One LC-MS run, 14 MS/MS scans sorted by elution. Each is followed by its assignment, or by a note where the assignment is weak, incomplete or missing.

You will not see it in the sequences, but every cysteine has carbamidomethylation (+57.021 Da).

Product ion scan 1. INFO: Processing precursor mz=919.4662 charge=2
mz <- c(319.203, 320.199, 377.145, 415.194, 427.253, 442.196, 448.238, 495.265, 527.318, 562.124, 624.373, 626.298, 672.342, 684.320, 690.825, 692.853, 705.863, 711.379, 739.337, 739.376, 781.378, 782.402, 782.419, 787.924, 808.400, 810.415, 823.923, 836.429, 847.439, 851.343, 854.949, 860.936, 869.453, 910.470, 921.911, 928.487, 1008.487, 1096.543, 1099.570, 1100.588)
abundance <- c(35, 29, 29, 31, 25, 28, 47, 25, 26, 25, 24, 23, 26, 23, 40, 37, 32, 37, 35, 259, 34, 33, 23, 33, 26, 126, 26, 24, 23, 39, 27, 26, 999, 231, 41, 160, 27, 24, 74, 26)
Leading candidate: EREPNIPPEQSLETAK
Match confidence: 0.90
Peak identities:
mz,ion
319.203,y3
415.194,b3
442.196,int. PEQS
448.238,y4
626.298,b5
684.320,int. PEQSLE
711.379,a6
739.376,b6
836.429,b7
854.949,y15²⁺
910.470,precursor-H2O²⁺
1099.570,y10

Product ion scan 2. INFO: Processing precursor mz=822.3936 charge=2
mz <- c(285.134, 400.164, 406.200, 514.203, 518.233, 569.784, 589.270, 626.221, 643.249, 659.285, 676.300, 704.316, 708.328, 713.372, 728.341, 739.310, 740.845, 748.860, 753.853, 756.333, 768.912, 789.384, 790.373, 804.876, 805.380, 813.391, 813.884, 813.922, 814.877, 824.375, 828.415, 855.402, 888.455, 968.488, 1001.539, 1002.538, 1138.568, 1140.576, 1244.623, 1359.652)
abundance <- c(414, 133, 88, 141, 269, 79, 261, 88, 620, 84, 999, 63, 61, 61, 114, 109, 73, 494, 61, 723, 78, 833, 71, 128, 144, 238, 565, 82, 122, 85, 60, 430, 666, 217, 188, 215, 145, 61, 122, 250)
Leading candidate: FHDNEIVLSAGNDGR
Match confidence: 0.99
Peak identities:
mz,ion
285.134,b2
400.164,b3
514.203,b4
518.233,y5
589.270,y6
626.221,b5-NH3
643.249,b5
676.300,y7
728.341,a6
739.310,b6-NH3
748.860,y14²⁺
756.333,b6
789.384,y8
813.391,precursor-H2O²⁺
813.884,precursor-NH3²⁺
855.402,b7
888.455,y9
968.488,b8
1001.539,y10
1002.538,y10 13C
1244.623,y12
1359.652,y13

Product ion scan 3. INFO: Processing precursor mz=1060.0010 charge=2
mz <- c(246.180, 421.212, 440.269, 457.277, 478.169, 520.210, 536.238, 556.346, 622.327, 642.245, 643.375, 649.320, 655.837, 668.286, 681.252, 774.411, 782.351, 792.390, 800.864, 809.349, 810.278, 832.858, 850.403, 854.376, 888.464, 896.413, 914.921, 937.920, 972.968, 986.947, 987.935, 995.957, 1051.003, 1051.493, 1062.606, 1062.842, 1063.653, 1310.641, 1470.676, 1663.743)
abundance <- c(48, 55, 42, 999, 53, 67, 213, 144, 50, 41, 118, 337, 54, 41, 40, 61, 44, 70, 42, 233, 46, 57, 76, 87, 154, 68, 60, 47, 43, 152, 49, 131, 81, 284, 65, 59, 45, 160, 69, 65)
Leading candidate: KYEDICPSTHNMSVPNVK
Match confidence: 0.99
Peak identities:
mz,ion
246.180,y2
421.212,b3
457.277,y4
536.238,b4
556.346,y5
643.375,y6
649.320,b5
655.837,y12²⁺
668.286,int. PSTHNM
774.411,y7
792.390,y14²⁺
809.349,b6
888.464,y8
986.947,b17²⁺
995.957,y17²⁺
1051.003,precursor-H2O²⁺
1051.493,precursor-NH3²⁺
1310.641,y12
1470.676,y13

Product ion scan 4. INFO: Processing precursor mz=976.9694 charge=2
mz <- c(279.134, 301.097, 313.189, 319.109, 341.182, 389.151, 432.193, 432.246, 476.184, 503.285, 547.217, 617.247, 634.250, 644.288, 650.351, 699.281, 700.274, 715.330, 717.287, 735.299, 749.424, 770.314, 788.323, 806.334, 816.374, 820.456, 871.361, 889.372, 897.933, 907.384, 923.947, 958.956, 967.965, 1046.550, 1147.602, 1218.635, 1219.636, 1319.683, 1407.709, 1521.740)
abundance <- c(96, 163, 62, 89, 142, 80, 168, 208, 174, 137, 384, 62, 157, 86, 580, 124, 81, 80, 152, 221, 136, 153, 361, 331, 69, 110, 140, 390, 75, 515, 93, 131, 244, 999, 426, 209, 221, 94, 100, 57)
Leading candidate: ASCIDSTATPEAVFAGEVK
Match confidence: 0.99
Peak identities:
mz,ion
301.097,b3-H2O
319.109,b3
389.151,int. CID
432.193,b4
432.246,y4
476.184,int. SCID
503.285,y5
547.217,b5
634.250,b6
650.351,y6
717.287,b7-H2O
735.299,b7
749.424,y7
788.323,b8-H2O
806.334,b8
820.456,y8
889.372,b9-H2O
897.933,y17²⁺
907.384,b9
967.965,precursor-H2O²⁺
1046.550,y10
1147.602,y11
1218.635,y12
1219.636,y12 13C
1319.683,y13
1521.740,y15

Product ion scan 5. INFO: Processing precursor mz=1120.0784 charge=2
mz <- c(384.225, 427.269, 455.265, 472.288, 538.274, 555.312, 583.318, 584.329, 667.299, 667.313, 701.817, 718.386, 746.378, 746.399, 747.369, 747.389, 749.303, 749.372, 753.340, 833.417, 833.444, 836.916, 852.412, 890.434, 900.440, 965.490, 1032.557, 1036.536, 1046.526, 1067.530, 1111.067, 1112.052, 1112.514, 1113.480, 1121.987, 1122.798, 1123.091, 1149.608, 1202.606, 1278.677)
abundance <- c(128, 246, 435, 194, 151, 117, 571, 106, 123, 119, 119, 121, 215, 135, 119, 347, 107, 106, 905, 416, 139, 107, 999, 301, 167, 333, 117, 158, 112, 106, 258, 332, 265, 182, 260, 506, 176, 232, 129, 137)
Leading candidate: AQIAAQYSGAQLTVANDDKFK
Match confidence: 0.90
Peak identities:
mz,ion
384.225,b4
427.269,a5
455.265,b5
583.318,b6
718.386,a7
746.378,b7
747.389,y14²⁺
833.417,b8
890.434,b9
1111.067,precursor-H2O²⁺
1202.606,b12
1278.677,y11

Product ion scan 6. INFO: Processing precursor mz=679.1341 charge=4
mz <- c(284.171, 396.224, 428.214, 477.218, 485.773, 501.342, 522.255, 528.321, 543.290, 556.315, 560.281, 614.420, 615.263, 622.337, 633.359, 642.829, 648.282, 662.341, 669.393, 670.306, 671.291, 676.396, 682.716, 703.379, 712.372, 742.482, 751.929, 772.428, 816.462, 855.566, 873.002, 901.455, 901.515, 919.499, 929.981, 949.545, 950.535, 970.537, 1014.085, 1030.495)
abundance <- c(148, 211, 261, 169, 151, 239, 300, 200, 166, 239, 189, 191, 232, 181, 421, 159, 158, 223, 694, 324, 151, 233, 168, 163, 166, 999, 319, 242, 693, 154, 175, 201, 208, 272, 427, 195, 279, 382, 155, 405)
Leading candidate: KINEAIFPGLQGGPHNNAIGAIAVALK
Match confidence: 0.90
Peak identities:
mz,ion
396.224,int. PGLQ
428.214,int. INEA
485.773,b9²⁺
501.342,y5
556.315,b5
614.420,y6
633.359,y20³⁺
669.393,b6
703.379,b14-NH3²⁺
742.482,y8
751.929,y16²⁺
816.462,b7
855.566,y9
929.981,b18²⁺
949.545,y20²⁺
970.537,b9

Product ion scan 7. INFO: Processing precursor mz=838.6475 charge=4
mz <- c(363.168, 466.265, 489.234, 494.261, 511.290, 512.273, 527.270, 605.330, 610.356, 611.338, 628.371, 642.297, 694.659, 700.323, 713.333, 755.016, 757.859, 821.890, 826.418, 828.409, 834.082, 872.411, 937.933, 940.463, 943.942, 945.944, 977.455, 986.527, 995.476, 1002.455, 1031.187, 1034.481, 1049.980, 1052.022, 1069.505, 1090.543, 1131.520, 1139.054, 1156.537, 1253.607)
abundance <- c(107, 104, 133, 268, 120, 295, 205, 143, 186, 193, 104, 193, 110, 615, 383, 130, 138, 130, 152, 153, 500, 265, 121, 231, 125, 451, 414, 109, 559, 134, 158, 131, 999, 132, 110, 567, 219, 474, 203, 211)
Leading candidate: KSELFQEDLYPDTTAEEHAITADEWIDGK
Match confidence: 0.60
Other possibilities: other 0.40
Peak identities:
mz,ion
489.234,b8²⁺
605.330,b5
700.323,y19³⁺
943.942,y17²⁺
977.455,b8
1034.481,y9
1049.980,y19²⁺
1090.543,b9
1131.520,y20²⁺
1253.607,b10

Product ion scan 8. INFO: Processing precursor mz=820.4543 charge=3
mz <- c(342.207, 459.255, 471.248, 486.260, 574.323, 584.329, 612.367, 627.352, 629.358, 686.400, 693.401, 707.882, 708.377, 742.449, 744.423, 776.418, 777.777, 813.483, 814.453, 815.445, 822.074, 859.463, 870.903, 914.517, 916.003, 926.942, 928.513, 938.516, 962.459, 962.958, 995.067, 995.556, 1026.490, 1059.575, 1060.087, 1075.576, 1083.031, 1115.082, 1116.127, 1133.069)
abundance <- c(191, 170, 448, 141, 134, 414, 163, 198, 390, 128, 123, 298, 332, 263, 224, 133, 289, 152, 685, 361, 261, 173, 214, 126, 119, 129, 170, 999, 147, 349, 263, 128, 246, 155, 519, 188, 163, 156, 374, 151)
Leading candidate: EVIELPVKHPELFDALGISQPK
Match confidence: 0.99
Peak identities:
mz,ion
342.207,b3
459.255,y4
471.248,b4
584.329,b5
627.352,b11-H2O²⁺
629.358,y6
707.882,y13²⁺
742.449,y7
744.423,y20³⁺
776.418,y14²⁺
813.483,y8
814.453,precursor-H2O³⁺
815.445,b14-NH3²⁺
859.463,b15²⁺
916.003,b16²⁺
928.513,y9
938.516,y17²⁺
995.067,y18²⁺
1059.575,y19²⁺
1075.576,y10
1116.127,y20²⁺

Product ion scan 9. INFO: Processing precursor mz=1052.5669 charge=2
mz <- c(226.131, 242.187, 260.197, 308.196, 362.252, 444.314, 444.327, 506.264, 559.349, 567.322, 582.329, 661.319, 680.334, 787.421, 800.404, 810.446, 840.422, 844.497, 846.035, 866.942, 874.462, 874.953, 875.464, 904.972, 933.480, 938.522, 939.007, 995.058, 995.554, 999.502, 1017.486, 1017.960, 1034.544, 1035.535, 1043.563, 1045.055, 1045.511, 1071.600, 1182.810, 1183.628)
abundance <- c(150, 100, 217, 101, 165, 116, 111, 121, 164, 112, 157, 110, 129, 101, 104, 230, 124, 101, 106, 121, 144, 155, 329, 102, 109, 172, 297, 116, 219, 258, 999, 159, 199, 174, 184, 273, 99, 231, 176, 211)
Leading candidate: DLKPENLLFTSTADDAILK
Match confidence: 0.99
Peak identities:
mz,ion
242.187,y2-H2O
260.197,y2
444.314,y4
559.349,y5
567.322,int. PENLL
680.334,b6-NH3
810.446,b7
874.462,y16²⁺
933.480,y9
938.522,y17²⁺
995.058,y18²⁺
995.554,y18²⁺ 13C
1034.544,y10
1043.563,precursor-H2O²⁺

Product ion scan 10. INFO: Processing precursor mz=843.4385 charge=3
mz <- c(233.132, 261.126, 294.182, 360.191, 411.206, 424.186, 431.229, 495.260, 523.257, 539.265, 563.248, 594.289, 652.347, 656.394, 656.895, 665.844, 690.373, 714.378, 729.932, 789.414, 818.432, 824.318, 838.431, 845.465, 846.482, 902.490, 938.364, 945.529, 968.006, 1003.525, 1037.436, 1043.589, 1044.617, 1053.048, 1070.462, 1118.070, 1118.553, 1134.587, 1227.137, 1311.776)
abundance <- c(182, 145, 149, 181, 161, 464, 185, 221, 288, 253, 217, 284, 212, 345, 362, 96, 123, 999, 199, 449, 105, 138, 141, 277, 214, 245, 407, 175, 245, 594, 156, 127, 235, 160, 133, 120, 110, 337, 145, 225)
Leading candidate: YPYVAMDTEFPGIVVRPLGEFK
Match confidence: 0.99
Peak identities:
mz,ion
233.132,a2
261.126,b2
294.182,y2
360.191,int. PYV
424.186,b3
431.229,int. PYVA
495.260,a4
523.257,b4
594.289,b5
656.394,y12²⁺
656.895,y12²⁺ 13C
690.373,y6
729.932,y13²⁺
846.482,y7
902.490,y16²⁺
968.006,y17²⁺
1003.525,y18²⁺
1044.617,y9
1053.048,y19²⁺
1070.462,b9
1118.070,b20²⁺
1134.587,y20²⁺
1311.776,y12

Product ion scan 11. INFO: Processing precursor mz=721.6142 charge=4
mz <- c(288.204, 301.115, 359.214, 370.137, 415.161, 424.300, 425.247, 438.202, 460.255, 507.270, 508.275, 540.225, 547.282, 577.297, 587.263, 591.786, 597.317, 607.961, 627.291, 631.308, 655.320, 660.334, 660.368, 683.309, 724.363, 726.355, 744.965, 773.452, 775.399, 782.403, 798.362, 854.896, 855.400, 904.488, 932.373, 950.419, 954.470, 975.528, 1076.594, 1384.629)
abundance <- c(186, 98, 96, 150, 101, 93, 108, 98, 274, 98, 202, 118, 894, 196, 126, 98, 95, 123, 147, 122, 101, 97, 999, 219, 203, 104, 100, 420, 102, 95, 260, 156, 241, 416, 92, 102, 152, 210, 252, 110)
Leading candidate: NDANPQTHAFVTSPDLVTAMILSGDLR
Match confidence: 0.90
Peak identities:
mz,ion
288.204,y2
301.115,b3
415.161,b4
460.255,y4
540.225,b10-NH3²⁺
547.282,y5
660.368,y6
683.309,b13-H2O²⁺
773.452,y7
798.362,b15²⁺
854.896,b16²⁺
855.400,b16²⁺ 13C
904.488,y8
932.373,b9-NH3
975.528,y9
1076.594,y10

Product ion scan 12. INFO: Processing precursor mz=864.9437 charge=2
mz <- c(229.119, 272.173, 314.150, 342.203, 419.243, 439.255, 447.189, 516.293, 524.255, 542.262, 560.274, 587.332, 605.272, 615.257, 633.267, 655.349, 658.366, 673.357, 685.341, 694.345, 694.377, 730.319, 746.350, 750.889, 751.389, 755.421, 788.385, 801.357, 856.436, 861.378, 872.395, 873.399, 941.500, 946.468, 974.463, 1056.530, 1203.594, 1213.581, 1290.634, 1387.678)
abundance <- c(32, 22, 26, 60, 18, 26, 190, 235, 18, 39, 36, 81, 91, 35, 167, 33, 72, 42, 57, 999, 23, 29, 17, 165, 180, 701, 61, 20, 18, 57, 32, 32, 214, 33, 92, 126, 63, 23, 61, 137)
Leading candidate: LDIPSFDWPAAPFPR
Match confidence: 0.99
Peak identities:
mz,ion
229.119,b2
272.173,y2
342.203,b3
419.243,y3
439.255,b4
447.189,int. PSFD
516.293,y4
587.332,y5
633.267,int. PSFDW
655.349,b6-H2O
658.366,y6
673.357,b6
685.341,y12-H2O²⁺
694.345,y12²⁺
730.319,int. PSFDWP
750.889,y13²⁺
751.389,y13²⁺ 13C
755.421,y7
788.385,b7
856.436,precursor-NH3²⁺
941.500,y8
946.468,a8
974.463,b8
1056.530,y9
1203.594,y10
1213.581,b11
1290.634,y11
1387.678,y12

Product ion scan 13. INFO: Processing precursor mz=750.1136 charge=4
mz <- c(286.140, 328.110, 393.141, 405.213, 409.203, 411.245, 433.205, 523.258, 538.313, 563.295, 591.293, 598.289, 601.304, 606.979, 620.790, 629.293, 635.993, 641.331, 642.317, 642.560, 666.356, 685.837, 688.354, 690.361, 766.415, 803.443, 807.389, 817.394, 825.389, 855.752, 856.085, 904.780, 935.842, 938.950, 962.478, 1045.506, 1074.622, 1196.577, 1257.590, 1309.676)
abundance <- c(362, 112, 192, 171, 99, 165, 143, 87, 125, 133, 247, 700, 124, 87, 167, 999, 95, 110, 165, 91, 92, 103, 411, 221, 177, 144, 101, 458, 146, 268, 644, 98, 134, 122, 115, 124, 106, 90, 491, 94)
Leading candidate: GLDFPDIQHVINYDLPDDIENYVHR
Match confidence: 0.90
Peak identities:
mz,ion
286.140,b3
393.141,int. NYD
405.213,a4
409.203,y6²⁺
411.245,y3
433.205,b4
523.258,y8²⁺
620.790,y10-NH3²⁺
629.293,y10²⁺
685.837,y11²⁺
688.354,y5
690.361,int. PDIQHV
817.394,y6
855.752,y21³⁺
856.085,y21³⁺ 13C
904.780,y22³⁺
1045.506,y8
1257.590,y10

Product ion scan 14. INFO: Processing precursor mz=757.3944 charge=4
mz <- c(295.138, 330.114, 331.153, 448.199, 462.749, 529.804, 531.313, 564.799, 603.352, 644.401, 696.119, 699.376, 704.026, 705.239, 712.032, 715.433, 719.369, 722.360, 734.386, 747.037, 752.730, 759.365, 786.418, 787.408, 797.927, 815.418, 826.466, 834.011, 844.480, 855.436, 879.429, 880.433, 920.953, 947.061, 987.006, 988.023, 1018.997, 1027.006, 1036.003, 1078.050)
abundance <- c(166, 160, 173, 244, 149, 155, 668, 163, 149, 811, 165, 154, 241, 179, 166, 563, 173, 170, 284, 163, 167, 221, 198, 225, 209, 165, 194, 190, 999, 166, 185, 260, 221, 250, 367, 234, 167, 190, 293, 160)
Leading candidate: NPHILVLDEPTNHLDMETIEALAEAIK
Match confidence: 0.60
Other possibilities: other 0.40
Peak identities:
mz,ion
331.153,b3-H2O
529.804,y10²⁺
531.313,y5
564.799,b10²⁺
644.401,y6
715.433,y7
826.466,y8-H2O
844.480,y8
1027.006,b18-NH3²⁺

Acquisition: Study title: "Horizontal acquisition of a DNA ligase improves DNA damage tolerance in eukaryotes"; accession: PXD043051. The sample analysed here came from Adineta vaga. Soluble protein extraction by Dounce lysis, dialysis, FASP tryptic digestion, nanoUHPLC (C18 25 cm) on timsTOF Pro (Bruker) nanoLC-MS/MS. Recorded for this sample: material: whole animal soluble protein extract. Protease: trypsin. Tandem mass spectra were obtained on timsTOF Pro.